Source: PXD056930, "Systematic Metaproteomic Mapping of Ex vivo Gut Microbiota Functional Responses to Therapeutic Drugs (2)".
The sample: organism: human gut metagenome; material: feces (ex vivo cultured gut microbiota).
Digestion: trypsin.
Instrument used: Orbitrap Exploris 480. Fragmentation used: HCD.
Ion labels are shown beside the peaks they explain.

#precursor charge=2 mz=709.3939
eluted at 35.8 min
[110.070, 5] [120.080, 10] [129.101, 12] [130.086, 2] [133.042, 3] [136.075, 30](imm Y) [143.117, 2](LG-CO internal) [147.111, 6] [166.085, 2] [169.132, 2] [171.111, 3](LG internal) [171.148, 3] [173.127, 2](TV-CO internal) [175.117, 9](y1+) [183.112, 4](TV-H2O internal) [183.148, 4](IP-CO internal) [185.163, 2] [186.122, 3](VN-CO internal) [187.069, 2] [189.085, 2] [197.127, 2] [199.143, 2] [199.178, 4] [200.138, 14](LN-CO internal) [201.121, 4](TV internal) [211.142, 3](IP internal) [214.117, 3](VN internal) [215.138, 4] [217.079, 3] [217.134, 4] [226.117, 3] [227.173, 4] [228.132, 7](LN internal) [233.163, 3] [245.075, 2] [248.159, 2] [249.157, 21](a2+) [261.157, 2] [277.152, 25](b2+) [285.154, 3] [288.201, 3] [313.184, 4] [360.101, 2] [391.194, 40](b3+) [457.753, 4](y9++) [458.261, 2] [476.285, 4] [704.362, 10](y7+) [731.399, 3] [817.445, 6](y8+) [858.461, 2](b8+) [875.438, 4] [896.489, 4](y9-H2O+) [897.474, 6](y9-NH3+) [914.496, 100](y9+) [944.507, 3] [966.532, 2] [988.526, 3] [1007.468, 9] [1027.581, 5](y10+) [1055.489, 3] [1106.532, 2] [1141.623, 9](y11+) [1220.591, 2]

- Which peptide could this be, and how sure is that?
  YLNIPLGSATVNR
Estimated probability: 0.99
Next best: none found

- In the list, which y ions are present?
  y1, y7, y8, y9, y10 and y11.

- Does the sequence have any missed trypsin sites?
  There are none.

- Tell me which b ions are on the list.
  b2, b3 and b8.